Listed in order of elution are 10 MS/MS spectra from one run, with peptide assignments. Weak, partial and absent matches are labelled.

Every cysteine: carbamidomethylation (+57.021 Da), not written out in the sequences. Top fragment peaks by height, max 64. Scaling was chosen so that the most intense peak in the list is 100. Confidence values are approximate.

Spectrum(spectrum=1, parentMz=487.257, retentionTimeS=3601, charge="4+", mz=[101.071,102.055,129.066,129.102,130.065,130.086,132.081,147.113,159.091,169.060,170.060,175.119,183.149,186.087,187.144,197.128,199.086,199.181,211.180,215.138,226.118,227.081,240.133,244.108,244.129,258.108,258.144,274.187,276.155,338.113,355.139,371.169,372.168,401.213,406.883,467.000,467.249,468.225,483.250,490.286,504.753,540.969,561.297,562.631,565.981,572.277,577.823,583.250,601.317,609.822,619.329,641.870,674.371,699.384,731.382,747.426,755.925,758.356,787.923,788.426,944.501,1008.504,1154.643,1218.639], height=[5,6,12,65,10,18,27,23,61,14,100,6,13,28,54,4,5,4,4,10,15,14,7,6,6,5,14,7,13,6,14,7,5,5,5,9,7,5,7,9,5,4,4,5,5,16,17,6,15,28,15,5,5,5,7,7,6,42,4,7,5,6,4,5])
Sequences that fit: none found

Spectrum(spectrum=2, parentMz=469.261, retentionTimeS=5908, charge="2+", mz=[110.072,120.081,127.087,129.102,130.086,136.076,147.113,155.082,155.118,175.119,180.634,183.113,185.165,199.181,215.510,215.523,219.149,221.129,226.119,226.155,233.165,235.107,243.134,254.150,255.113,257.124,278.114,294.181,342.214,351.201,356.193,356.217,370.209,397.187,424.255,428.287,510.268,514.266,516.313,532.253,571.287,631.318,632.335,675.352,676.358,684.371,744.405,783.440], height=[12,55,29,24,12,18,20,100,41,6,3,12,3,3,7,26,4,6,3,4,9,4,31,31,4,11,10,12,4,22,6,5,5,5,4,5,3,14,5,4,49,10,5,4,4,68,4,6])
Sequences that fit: {"[Delta:H(2)C(2)]-AGVLGYGFK": 0.85, "anything else": 0.15}
PTMs: an acetaldehyde adduct on the N-terminus; Intensity explained: 65%
Explained peaks: 147.11 y1; 294.18 y2; 351.20 y3; 514.27 y4; 571.29 y5; 684.37 y6; 783.44 y7; 155.08 b2; 254.15 b3; 424.26 b5; 129.10 y1-H2O; 130.09 y1-NH3; 127.09 a2; 226.16 a3; 278.11 int(GYG); 120.08 imm F; 136.08 imm Y

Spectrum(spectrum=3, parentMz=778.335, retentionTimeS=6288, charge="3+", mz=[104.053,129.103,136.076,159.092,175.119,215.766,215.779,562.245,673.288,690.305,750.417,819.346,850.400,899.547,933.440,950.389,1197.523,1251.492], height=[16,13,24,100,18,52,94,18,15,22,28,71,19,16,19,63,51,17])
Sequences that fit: {"IGEVHDGAATMDWMEQEQ[Deamidated]ER": 0.85, "anything else": 0.15}
PTMs: deamidation on Q18; Intensity explained: 63%
Explained peaks: 175.12 y1; 562.25 y4; 690.31 y5; 819.35 y6; 950.39 y7; 1251.49 y9; 850.40 b9; 1197.52 b12; 933.44 b10-H2O; 104.05 imm M; 159.09 imm W

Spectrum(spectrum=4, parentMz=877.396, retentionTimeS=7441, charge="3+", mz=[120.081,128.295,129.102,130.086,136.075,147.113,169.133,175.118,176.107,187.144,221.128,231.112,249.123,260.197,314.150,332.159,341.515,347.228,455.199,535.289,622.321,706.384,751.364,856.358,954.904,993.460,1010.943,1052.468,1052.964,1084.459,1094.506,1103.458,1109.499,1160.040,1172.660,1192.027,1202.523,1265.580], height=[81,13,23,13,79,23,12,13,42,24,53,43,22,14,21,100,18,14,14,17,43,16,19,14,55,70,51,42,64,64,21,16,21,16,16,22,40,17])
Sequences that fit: {"FTTIM[Oxidation]LDNEVYGNTGGQESGMSIK + a sodium ion in place of a proton (+21.982 Da) (site open)": 0.90}
Explained peaks: 147.11 y1; 260.20 y2; 347.23 y3; 535.29 y5; 622.32 y6; 751.36 y7; 993.46 y10; 1094.51 y11; 1265.58 y13; 1010.94 y19^2; 1084.46 y20^2; 249.12 b2; 1103.46 b9; 1202.52 b10; 129.10 y1-H2O; 130.09 y1-NH3; 1052.47 y20-CH4SO^2; 231.11 b2-H2O; 332.16 b3-H2O; 221.13 a2; 120.08 imm F; 136.08 imm Y; 1052.96 y20-CH4SO^2 13C

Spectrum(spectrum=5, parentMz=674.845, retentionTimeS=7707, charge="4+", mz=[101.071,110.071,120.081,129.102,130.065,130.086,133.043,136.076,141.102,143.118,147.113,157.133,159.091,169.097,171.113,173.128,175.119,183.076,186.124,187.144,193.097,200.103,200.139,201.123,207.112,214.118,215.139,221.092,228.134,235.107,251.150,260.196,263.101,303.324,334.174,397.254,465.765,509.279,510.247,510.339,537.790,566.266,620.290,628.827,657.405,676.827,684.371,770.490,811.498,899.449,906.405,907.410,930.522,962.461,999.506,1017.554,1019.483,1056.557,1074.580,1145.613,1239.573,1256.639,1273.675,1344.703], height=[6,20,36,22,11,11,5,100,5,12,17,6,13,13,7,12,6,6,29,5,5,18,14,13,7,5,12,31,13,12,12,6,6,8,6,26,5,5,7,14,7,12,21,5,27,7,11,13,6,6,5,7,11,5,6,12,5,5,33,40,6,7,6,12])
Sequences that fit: {"YGITVNHN[Deamidated]PNQIAQAGSCIFIHIK": 0.30, "YGITVN[Deamidated]HNPNQIAQAGSCIFIHIK": 0.30, "YGITVNHNPN[Deamidated]QIAQAGSCIFIHIK": 0.25, "YGITVNHNPNQ[Deamidated]IAQAGSCIFIHIK": 0.05}
Explained peaks (top candidate): 147.11 y1; 260.20 y2; 397.25 y3; 510.34 y4; 657.41 y5; 770.49 y6; 930.52 y7; 465.77 y7^2; 1017.55 y8; 509.28 y8^2; 1074.58 y9; 537.79 y9^2; 1145.61 y10; 1273.68 y11; 1344.70 y12; 221.09 b2; 334.17 b3; 1239.57 b11; 620.29 b11^2; 676.83 b12^2; 129.10 y1-H2O; 130.09 y1-NH3; 1056.56 y9-H2O; 1256.64 y11-NH3; 628.83 y11-NH3^2; 193.10 a2; 143.12 int(GI-CO); 171.11 int(GI); 173.13 int(TV-CO); 186.12 int(VN-CO); 187.14 int(IT-CO); 200.10 int(AQ); 201.12 int(TV); 214.12 int(VN); 215.14 int(IT); 251.15 int(IH); 101.07 imm Q; 110.07 imm H; 120.08 imm F; 133.04 imm C(cam); 136.08 imm Y

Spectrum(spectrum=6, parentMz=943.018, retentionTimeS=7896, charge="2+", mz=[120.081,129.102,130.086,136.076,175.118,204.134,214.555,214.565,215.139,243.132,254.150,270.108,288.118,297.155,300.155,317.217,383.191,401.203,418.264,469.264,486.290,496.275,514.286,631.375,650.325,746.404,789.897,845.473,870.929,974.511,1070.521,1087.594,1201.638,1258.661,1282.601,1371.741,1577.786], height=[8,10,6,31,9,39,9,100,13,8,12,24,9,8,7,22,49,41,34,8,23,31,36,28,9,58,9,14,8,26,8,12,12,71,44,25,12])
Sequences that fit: {"IEGTLIGNIEVN[Deamidated]NVTIGK": 0.75, "IEGTLLGNIEVN[Deamidated]NVTIGK": 0.25}
I/L variants: identical fragment masses.
Explained peaks (top candidate): 204.13 y2; 317.22 y3; 418.26 y4; 631.38 y6; 746.40 y7; 845.47 y8; 974.51 y9; 1087.59 y10; 1201.64 y11; 1258.66 y12; 1371.74 y13; 243.13 b2; 300.16 b3; 401.20 b4; 514.29 b5; 129.10 y1-H2O; 130.09 y1-NH3; 383.19 b4-H2O; 496.28 b5-H2O; 215.14 a2; 486.29 a5; 270.11 int(EGT-H2O); 288.12 int(EGT)

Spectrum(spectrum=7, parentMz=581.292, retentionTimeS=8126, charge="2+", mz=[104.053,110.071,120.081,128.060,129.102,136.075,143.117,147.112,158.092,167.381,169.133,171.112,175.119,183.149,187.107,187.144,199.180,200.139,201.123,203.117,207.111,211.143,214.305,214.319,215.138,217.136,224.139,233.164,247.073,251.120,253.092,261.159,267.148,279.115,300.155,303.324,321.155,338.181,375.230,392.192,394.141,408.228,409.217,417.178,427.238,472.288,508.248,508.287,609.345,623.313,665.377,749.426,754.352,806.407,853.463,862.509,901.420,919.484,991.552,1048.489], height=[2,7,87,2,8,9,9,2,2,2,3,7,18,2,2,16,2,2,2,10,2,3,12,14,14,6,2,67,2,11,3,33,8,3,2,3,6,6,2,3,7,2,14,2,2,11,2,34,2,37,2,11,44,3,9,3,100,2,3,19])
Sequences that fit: {"LFFMDVAYR": 0.99}
PTMs: none; Intensity explained: 75%
Explained peaks: 175.12 y1; 338.18 y2; 409.22 y3; 508.29 y4; 623.31 y5; 754.35 y6; 901.42 y7; 1048.49 y8; 261.16 b2; 408.23 b3; 158.09 y1-NH3; 321.16 y2-NH3; 392.19 y3-NH3; 233.16 a2; 143.12 int(VA-CO); 171.11 int(VA); 247.07 int(MD); 251.12 int(FM-CO); 279.12 int(FM); 394.14 int(FMD); 417.18 int(MDVA); 104.05 imm M; 120.08 imm F; 136.08 imm Y

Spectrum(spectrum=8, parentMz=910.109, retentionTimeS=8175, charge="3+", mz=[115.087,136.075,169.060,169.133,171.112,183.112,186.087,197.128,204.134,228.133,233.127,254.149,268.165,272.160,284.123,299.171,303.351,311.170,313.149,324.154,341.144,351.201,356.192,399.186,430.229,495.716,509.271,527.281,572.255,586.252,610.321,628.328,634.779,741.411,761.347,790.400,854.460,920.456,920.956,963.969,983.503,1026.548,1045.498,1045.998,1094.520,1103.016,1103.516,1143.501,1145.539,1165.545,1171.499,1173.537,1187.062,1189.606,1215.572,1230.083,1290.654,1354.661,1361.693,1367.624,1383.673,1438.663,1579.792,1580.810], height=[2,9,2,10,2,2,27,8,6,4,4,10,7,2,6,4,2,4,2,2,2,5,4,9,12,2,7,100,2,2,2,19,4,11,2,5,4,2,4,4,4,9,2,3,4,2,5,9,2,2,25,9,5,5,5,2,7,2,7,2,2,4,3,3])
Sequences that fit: none found

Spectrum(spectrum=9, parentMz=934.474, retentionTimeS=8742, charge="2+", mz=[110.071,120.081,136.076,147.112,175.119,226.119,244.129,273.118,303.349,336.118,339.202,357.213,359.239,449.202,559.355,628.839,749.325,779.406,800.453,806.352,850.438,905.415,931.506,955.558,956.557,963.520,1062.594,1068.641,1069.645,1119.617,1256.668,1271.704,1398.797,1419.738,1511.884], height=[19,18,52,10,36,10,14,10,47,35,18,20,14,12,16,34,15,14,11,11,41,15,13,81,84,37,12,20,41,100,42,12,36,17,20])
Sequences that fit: {"N[Deamidated]GYLYHGVVAAFAESLR": 0.85, "anything else": 0.15}
PTMs: deamidation on N1; Intensity explained: 46%
Explained peaks: 175.12 y1; 963.52 y9; 1062.59 y10; 1119.62 y11; 1256.67 y12; 628.84 y12^2; 1419.74 y13; 336.12 b3; 449.20 b4; 749.33 b6; 806.35 b7; 905.42 b8; 110.07 imm H; 120.08 imm F; 136.08 imm Y

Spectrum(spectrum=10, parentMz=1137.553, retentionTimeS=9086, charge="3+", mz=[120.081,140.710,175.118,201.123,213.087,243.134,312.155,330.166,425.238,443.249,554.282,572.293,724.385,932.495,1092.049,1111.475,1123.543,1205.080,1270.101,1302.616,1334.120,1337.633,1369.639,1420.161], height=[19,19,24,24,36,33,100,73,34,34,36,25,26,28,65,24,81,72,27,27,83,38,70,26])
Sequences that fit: {"ETVIEVAEEYPEVELTHMYVDNAAM[Oxidation]QLIR selected as M+2": 0.90}
PTMs: oxidation on M25; Intensity explained: 80%
Explained peaks: 175.12 y1; 932.50 y8; 1123.54 y19^2; 1205.08 y20^2; 1334.12 y22^2; 1369.64 y23^2; 330.17 b3; 443.25 b4; 572.29 b5; 1337.63 y23-CH4SO^2; 213.09 b2-H2O; 312.16 b3-H2O; 425.24 b4-H2O; 554.28 b5-H2O; 724.39 b7-H2O; 201.12 int(TV); 243.13 int(IE)

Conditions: Sample conditions: organism: microbial mat metagenome (Epsilon- and Gammaproteobacteria); material: filamentous microbial biofilm; setting: shallow-water marine gas vent, about 3 m depth; extract: total protein, Laemmli buffer and urea, in-gel trypsin digest; method: label-free nanoLC-MS/MS, C18, Q Exactive HF, data-dependent acquisition. Digest: trypsin.